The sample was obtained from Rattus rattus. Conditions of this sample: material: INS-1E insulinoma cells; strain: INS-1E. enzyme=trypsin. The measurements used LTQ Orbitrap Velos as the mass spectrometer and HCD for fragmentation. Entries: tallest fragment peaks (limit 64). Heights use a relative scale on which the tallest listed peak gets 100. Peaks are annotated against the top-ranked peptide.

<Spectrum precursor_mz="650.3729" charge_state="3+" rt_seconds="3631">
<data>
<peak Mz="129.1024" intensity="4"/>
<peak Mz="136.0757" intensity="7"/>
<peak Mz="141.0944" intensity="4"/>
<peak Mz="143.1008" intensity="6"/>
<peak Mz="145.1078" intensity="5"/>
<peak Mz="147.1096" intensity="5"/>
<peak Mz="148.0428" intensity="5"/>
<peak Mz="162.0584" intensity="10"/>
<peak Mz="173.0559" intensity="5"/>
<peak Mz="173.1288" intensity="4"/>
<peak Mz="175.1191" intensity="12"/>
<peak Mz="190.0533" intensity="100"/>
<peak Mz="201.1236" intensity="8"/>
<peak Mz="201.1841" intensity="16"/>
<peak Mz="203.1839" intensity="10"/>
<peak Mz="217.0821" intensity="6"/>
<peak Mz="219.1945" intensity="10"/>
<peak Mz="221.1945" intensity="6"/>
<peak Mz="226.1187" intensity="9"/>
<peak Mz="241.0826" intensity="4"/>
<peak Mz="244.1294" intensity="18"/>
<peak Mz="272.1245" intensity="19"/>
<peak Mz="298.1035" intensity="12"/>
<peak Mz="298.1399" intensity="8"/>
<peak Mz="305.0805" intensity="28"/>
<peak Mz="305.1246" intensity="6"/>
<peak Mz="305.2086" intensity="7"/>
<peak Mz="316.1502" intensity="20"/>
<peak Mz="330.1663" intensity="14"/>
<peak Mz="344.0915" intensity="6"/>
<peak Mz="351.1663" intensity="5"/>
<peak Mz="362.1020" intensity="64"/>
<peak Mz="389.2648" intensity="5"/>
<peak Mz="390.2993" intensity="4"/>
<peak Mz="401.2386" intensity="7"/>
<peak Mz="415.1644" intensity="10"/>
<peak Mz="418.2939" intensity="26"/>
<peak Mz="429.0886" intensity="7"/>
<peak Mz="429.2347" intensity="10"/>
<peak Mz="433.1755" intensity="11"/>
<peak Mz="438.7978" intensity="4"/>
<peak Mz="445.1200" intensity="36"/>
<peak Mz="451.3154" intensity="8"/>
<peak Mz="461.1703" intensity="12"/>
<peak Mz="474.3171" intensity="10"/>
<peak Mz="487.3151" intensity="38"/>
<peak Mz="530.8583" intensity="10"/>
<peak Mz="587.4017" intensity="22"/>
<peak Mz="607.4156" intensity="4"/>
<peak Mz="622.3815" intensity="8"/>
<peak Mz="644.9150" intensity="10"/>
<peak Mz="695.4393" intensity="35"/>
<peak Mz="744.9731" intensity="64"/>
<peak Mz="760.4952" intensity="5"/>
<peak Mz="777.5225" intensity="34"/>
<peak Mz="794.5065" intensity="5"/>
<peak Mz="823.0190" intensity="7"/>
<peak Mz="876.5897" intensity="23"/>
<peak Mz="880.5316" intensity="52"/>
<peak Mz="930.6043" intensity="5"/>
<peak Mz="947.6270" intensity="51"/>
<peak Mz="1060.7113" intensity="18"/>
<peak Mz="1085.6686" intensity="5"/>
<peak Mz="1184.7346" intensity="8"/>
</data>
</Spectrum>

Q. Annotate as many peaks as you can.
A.
y1: 175.1191
y2: 607.4156
y4: 777.5225
y4^2: 389.2648
y5: 876.5897
y5^2: 438.7978
y6: 947.6270
y6^2: 474.3171
y7: 1060.7113
y7^2: 530.8583
y8^2: 587.4017
y9^2: 644.9150
y10^2: 695.4393
y11^2: 744.9731
y12^2: 794.5065
y13^2: 823.0190
y14^2: 880.5316
b1: 190.0533
b2: 305.0805
b3: 362.1020
b4: 461.1703
y4-NH3: 760.4952
y6-NH3: 930.6043
b2-CH4SO: 241.0826
b3-CH4SO: 298.1035
b3-H2O: 344.0915
a1: 162.0584
a4: 433.1755
int(DG): 173.0559
int(VT-CO): 173.1288
int(VT): 201.1236
int(TD): 217.0821
int(DGV): 272.1245
int(VTD-H2O): 298.1399
int(VTD): 316.1502
int(TDL): 330.1663
int(VTDL): 429.2347
cleaved tag: 305.2086

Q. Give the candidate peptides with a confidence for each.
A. [Acetyl]-M[Oxidation]DGVVTDLIAVGLK[iTRAQ8plex]R (prob. 0.99)

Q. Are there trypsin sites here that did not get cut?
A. 1; cleavage was missed after K14.

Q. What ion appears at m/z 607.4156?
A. That peak, m/z 607.4156, is y2: the last 2 residues (KR), charge 1+.

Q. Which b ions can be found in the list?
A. b1, b2, b3 and b4.